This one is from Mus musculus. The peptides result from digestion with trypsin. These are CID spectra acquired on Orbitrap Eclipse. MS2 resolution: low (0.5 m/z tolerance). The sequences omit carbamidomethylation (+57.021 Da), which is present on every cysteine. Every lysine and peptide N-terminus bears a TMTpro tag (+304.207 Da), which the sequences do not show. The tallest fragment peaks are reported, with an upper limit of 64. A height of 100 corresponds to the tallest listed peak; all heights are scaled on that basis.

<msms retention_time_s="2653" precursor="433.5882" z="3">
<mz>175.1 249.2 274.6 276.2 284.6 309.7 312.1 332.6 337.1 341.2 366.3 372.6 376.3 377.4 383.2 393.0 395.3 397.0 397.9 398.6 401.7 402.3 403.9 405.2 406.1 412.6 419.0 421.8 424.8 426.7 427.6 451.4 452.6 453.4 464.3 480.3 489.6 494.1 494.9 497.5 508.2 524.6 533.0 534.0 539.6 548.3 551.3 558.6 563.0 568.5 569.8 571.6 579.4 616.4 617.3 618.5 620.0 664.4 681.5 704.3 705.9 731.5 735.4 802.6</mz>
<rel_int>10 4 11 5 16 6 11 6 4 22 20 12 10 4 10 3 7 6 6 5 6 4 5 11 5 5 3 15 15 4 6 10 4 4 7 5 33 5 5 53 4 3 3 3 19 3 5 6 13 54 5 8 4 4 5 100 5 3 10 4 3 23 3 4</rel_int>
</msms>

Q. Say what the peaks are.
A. 175.1 y1 +R | 497.5 y5 | 249.2 y5++ | 568.5 y6 +A | 284.6 y6++ | 681.5 y7 +I | 341.2 y7++ | 618.5 b3 +VVD | 731.5 b4 +I | 366.3 b4++ | 802.6 b5 +A | 563.0 b9++ | 376.3 a1

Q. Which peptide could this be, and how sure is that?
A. VVDIAAGHGR
Probability correct: 99%
Runners-up: none close

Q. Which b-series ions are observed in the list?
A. b3, b4, b5 and b9.